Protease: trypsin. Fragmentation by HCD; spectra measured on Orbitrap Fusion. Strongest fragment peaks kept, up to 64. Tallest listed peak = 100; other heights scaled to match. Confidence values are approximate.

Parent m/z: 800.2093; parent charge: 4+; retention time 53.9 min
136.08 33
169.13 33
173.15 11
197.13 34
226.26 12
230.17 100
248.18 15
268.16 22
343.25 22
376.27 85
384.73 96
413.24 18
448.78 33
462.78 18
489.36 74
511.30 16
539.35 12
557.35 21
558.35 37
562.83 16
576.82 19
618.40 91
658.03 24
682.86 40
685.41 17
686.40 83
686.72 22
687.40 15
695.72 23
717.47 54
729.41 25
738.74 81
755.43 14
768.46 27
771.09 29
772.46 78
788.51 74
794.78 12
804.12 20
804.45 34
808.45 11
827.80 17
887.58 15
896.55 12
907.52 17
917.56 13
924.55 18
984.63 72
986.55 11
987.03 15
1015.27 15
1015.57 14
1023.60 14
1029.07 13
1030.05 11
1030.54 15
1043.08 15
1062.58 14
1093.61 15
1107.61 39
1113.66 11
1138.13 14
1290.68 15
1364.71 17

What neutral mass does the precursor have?
Result 3196.808 Da; calc: (m/z − 1.00728) × 4.

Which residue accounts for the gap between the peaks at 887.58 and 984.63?
It works out to 97.05, which fits proline (P) (residue mass 97.05).

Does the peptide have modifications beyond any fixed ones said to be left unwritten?
Yes, record a TMT 6/10/11-plex tag on the N-terminus, a TMT 6/10/11-plex tag on K12 and a TMT 6/10/11-plex tag on K23.

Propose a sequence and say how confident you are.
[TMT6plex]-LGRPDGVPMPDK[TMT6plex]YSLEPVAVELK[TMT6plex]
Estimated probability: 99%

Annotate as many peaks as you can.
whole tag (230.17) | b5^2 (384.73) | y3 (618.40) | y1 (376.27) | b16^3 (738.74) | y2 (489.36) | y5 (788.51) | y7 (984.63) | y4 (717.47) | b11^2 (682.86) | b16^2 (1107.61) | b18^3+i (804.45) | internal-VP (197.13) | imm. Y (136.08) | internal-VP-28 (169.13) | b17^3 (771.09) | b5 (768.46) | b14^3 (658.03) | b15^3 (695.72) | b1 (343.25) | internal-PVA (268.16) | b18^3 (804.12) | b9^2 (576.82) | b7 (924.55) | b7^2 (462.78) | b6^2 (413.24) | b7-17 (907.52) | b11 (1364.71) | b8^2 (511.30) | y6 (887.58) | b15^2 (1043.08) | y14^2 (1023.60) | y12^2 (917.56) | b3-17 (539.35) | a7 (896.55) | b6-17 (808.45)

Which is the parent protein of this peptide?
Phosphoglycerate kinase 1 (PGK1, P00558), residues 64 to 86.

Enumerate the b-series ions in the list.
b1, b5, b6, b7, b8, b9, b11, b14, b15, b16, b17 and b18.

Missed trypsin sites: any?
After K12; 1 in total.